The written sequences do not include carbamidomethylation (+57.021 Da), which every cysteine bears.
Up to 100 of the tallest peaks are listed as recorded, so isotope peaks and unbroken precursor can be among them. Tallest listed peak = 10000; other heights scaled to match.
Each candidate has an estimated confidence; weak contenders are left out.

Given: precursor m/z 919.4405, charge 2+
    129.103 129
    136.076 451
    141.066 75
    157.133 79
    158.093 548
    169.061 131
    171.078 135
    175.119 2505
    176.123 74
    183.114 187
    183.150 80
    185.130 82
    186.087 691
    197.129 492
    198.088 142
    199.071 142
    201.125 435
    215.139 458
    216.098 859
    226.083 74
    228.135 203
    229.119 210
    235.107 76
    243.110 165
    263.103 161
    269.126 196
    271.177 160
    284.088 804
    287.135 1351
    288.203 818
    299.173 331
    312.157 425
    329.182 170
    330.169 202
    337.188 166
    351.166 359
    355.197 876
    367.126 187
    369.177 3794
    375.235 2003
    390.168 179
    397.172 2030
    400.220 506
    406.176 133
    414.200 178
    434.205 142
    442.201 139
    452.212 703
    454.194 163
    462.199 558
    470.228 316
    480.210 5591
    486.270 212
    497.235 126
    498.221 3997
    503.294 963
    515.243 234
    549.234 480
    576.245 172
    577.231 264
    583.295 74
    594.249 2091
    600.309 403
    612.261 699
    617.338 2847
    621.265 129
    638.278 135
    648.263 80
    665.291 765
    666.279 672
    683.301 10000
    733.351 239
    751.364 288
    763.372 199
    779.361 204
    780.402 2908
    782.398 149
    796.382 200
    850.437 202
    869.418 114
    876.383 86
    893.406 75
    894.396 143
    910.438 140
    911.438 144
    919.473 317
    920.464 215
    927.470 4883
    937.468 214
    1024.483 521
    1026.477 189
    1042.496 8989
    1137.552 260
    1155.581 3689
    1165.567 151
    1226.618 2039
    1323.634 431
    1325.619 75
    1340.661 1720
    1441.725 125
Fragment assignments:
- 175.119: y1
- 288.203: y2
- 375.235: y3
- 503.294: y4
- 617.338: y5
- 780.402: y6
- 927.470: y7
- 1042.496: y8
- 1155.581: y9
- 1226.618: y10
- 1340.661: y11
- 169.061: b2
- 284.088: b3
- 397.172: b4
- 498.221: b5
- 612.261: b6
- 683.301: b7
- 796.382: b8
- 158.093: y1-NH3
- 271.177: y2-NH3
- 486.270: y4-NH3
- 600.309: y5-NH3
- 763.372: y6-NH3
- 1024.483: y8-H2O
- 1323.634: y11-NH3
- 480.210: b5-H2O
- 594.249: b6-H2O
- 665.291: b7-H2O
- 666.279: b7-NH3
- 779.361: b8-NH3
- 893.406: b9-H2O
- 141.066: a2
- 369.177: a4
- 470.228: a5
- 910.438: p-H2O²⁺
- 157.133: internal-AI-CO
- 183.114: internal-SL-H2O
- 185.130: internal-AI
- 186.087: internal-NA
- 197.129: internal-LT-H2O
- 198.088: internal-TN-H2O
- 201.125: internal-SL
- 215.139: internal-LT
- 216.098: internal-TN
- 229.119: internal-DL
- 235.107: internal-DF-CO
- 243.110: internal-NQ
- 263.103: internal-DF
- 269.126: internal-TNA-H2O
- 287.135: internal-TNA
- 299.173: internal-NAI
- 312.157: internal-DLT-H2O
- 329.182: internal-LTN
- 330.169: internal-DLT
- 400.220: internal-LTNA
- 406.176: internal-YNQ
- 414.200: internal-NAID
- 136.076: imm. Y
- 176.123: y1 isotope
Call: [Gln->pyro-Glu]-QGDLTNAIDFYNQSLR
Probability: 99%
Elemental formula: C80H120N22O28; Precursor mass error: +1.2 ppm; Explained intensity: 90%; Bond coverage: 14 of 15; Organism: Sordaria macrospora; Observed mass: 1836.866 Da; Order taken from the database: Q1-G2

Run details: Species of origin: Sordaria macrospora. Sample conditions: material: mycelium, biotin affinity-enriched proteins; medium: Biomalt maize medium. The protease used was trypsin. Instrument = Q Exactive HF. Multiply charged fragments may be listed at their singly charged m/z, since the data were charge-deconvoluted.